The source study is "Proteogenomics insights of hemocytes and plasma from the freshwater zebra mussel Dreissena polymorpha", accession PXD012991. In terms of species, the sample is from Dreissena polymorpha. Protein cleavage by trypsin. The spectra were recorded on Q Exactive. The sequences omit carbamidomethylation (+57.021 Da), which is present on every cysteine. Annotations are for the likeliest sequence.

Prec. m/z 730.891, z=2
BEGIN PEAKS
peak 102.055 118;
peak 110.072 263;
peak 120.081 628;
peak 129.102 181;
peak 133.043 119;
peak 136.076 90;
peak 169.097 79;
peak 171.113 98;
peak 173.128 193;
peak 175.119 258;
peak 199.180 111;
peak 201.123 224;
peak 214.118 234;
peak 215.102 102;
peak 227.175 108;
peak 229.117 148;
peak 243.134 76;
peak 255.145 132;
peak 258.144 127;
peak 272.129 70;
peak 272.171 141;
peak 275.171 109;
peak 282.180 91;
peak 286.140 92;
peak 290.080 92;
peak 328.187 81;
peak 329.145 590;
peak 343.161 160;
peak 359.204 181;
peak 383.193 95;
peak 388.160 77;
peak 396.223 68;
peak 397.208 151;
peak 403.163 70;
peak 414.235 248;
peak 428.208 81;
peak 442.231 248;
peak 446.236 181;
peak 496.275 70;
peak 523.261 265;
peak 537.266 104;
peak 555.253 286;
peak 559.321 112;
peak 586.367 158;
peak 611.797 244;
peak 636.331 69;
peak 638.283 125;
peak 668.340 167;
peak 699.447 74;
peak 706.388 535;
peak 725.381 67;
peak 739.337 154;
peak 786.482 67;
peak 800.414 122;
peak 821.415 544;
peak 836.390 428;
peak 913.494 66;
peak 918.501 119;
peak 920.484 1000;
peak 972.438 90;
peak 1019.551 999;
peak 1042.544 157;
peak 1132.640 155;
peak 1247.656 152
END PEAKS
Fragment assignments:
175.119	y1
272.171	y2
359.204	y3
446.236	y4
559.321	y5
706.388	y6
821.415	y7
920.484	y8
1019.551	y9
1132.640	y10
1247.656	y11
214.118	b3
329.145	b4
442.231	b5
255.145	y2-NH3
414.235	a5
173.128	internal IS-CO
201.123	internal IS
215.102	internal VD
229.117	internal DI
328.187	internal VDI
120.081	imm F
Plausible peptides:
1. GGVDIVVDFISSPR (0.99)
Molecular formula: C65H105N17O21; Monoisotopic mass: 1459.7671 Da; Share of listed intensity explained: 57%; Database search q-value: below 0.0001; Protein match: Enoyl reductase (ER) domain-containing protein (DPMN_012866, A0A9D4S1U4); Residues: 240-253; Precursor neutral mass: 1459.767 Da; Residues the ladder does not order: G1-V3
Probably co-isolated: KLGGTVEDIELIDGLVFDQK (3+), giving y2 275.171, y4 537.266, y5 636.331, b8 800.414, b9 913.494, b10 1042.544